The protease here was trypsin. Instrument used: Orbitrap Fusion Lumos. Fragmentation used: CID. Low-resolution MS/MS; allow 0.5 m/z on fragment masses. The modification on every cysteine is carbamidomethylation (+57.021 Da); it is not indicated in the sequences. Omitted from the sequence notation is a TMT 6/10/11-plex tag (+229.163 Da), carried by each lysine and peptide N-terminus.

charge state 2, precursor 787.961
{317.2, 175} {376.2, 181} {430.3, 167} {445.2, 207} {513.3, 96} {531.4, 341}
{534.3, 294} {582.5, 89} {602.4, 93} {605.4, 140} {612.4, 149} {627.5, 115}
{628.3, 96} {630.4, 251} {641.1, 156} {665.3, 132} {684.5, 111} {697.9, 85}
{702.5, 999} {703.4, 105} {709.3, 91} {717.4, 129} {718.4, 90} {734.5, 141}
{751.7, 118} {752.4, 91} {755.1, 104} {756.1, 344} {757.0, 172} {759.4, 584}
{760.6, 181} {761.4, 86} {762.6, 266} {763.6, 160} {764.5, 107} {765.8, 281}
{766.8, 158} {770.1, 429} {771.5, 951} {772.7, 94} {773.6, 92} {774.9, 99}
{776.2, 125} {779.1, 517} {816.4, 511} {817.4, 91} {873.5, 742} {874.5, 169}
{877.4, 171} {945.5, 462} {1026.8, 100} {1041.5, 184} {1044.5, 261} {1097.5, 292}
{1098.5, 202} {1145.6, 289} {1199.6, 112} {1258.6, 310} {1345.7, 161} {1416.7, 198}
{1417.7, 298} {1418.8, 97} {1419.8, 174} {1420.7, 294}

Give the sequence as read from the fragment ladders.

Taking the precursor at m/z 787.961 with its charge of 2+, we get a neutral mass of 1573.907 Da.

y series, read from the C-terminus, starting from water plus a proton (19.018):
y1 376.2: +357.2 = K(+229.16)
y3 534.3: +158.1 = possibly A + S, or G + T
y4 605.4: +71.1 = A
y5 702.5: +97.1 = P
y6 816.4: +113.9 = N
y7 945.5: +129.1 = E
y8 1044.5: +99.0 = V
y9 1145.6: +101.1 = T
y10 1258.6: +113.0 = L/I
Last y ion to whole peptide (MH+): 316.3 = S with the terminal +229.16

b ladder, starting at 1.007 for a proton, read from the N-terminus:
b1 317.2: +316.2 = S with the terminal +229.16
b2 430.3: +113.1 = L/I
b3 531.4: +101.1 = T
b4 630.4: +99.0 = V
b5 759.4: +129.0 = E
b6 873.5: +114.1 = N
b8 1041.5: +168.0 = possibly A + P
b10 1199.6: +158.1 = possibly A + S, or G + T
(MH+ - H2O) less the final b ion: 357.3 = K(+229.16)

Combined: SLTVENPA[158.1 Da]K. These steps give only the mass of each gap. I and L are not distinguished.

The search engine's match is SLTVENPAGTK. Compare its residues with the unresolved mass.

The gap of 158.1 is GT, calculated 158.069.
Peptide mass: 1573.908 Da (calculated).

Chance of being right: 99%
Ions assigned:
m/z 702.5: y5
m/z 873.5: b6
m/z 759.4: b5
m/z 779.1: precursor-H2O(2+)
m/z 816.4: y6
m/z 945.5: y7
m/z 531.4: b3
m/z 1258.6: y10
m/z 534.3: y3
m/z 1145.6: y9
m/z 1044.5: y8
m/z 630.4: b4
m/z 1041.5: b8
m/z 760.6: b5 M+1
m/z 376.2: y1
m/z 317.2: b1
m/z 874.5: b6 M+1
m/z 430.3: b2
m/z 612.4: b4-H2O
m/z 605.4: y4
m/z 1199.6: b10
m/z 703.4: y5 M+1
m/z 513.3: b3-H2O
m/z 602.4: a4
m/z 817.4: y6 M+1